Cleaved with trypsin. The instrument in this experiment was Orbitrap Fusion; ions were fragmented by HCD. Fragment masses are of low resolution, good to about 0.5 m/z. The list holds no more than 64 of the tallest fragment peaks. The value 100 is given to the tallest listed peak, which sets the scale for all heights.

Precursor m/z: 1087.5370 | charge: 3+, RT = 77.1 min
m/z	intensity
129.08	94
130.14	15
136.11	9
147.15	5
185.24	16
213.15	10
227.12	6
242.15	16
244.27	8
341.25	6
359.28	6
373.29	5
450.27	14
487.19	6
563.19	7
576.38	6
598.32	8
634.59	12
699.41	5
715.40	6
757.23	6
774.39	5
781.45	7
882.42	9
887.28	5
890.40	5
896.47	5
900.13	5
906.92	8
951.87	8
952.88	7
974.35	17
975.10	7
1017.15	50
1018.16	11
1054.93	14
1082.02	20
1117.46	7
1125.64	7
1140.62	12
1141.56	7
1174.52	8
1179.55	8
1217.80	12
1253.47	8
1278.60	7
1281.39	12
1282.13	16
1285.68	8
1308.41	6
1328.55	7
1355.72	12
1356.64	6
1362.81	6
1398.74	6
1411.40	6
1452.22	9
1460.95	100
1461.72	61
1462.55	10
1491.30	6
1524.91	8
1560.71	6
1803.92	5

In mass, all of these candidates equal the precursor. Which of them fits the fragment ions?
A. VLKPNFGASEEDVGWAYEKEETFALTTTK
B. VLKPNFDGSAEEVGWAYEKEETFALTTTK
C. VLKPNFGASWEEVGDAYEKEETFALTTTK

Select C (VLKPNFGASWEEVGDAYEKEETFALTTTK).

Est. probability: 0.99
Peaks accounted for:
mz,ion
129.08,y1-18
136.11,imm. Y
147.15,y1
185.24,a2
213.15,b2
341.25,b3
450.27,y4
634.59,y6 or y11^2
699.41,b6
781.45,y7
882.42,y8
896.47,b9-18
951.87,y17^2
974.35,y26^3
1054.93,y28^3
1125.64,b20^2
1140.62,y10
1141.56,y10 iso1
1174.52,y20^2
1217.80,y21^2
1253.47,y22^2
1281.39,y23^2
1460.95,y26^2
1524.91,y27^2
1560.71,y13
1803.92,y16